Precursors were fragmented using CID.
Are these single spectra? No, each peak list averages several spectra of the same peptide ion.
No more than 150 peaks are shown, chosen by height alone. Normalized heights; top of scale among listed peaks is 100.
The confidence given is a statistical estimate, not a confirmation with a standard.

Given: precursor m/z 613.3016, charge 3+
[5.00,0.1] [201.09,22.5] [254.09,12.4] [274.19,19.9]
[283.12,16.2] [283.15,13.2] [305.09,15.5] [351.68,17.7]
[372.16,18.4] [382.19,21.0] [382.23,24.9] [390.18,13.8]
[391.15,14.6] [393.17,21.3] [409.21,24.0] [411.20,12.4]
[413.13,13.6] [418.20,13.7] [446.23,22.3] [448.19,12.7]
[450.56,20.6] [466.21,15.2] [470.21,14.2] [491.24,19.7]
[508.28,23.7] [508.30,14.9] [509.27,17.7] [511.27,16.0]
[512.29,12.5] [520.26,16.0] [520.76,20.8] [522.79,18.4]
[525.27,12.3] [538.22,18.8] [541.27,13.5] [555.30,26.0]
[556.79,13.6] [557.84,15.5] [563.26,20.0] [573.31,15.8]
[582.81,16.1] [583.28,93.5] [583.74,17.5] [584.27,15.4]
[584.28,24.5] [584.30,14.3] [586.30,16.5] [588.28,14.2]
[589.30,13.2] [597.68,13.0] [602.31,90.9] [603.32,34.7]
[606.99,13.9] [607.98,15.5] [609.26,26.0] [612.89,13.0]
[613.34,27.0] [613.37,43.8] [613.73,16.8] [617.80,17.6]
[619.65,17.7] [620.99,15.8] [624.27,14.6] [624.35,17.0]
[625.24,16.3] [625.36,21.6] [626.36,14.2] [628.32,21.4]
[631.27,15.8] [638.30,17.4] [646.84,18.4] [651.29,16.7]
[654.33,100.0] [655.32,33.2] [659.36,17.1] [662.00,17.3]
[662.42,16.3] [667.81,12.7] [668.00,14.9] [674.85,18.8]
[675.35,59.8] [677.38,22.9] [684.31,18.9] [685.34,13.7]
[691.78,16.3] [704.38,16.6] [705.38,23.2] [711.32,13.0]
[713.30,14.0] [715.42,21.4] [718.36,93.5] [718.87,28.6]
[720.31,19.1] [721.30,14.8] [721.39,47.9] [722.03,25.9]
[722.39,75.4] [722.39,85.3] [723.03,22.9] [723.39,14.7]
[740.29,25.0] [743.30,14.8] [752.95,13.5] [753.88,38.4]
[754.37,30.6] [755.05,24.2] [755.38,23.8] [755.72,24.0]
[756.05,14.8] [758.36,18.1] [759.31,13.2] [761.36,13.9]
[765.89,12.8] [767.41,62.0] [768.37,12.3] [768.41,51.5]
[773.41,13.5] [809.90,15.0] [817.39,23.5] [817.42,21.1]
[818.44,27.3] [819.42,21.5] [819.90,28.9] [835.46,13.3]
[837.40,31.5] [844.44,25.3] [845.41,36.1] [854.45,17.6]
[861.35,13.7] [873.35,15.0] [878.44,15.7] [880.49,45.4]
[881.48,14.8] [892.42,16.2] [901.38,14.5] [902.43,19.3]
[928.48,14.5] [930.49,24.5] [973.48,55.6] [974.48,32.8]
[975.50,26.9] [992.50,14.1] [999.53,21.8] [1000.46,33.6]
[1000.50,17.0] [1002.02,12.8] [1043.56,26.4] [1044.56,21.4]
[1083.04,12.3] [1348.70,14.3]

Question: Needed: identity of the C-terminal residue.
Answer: Arginine, symbol R.

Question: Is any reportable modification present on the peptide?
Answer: No, nothing to report.

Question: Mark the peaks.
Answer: 274.19 = y2 +VR; 446.23 = y4 +GD; 583.28 = y5 +H; 654.33 = y6 +A; 767.41 = y7 +L; 880.49 = y8 +L; 1043.56 = y9 +Y; 1348.70 = y12 +GFT; 674.85 = y12++; 718.36 = y13++ +S; 753.88 = y14++ +A; 819.42 = y15++ +M; 201.09 = b2 +EA; 283.15 = y5-H2O++; 393.17 = int(SGFT); 525.27 = int(FTYL); 584.28 = y5 13C; 655.32 = y6 13C; 718.87 = y13++ 13C; 754.37 = y14++ 13C; 768.41 = y7 13C; 1044.56 = y9 13C

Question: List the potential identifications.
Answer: {"EAMASGFTYLLAHGDVR": 0.99}

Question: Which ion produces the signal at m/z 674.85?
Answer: It is y12++ at m/z 674.85: the last 12 residues (GFTYLLAHGDVR), charge 2+.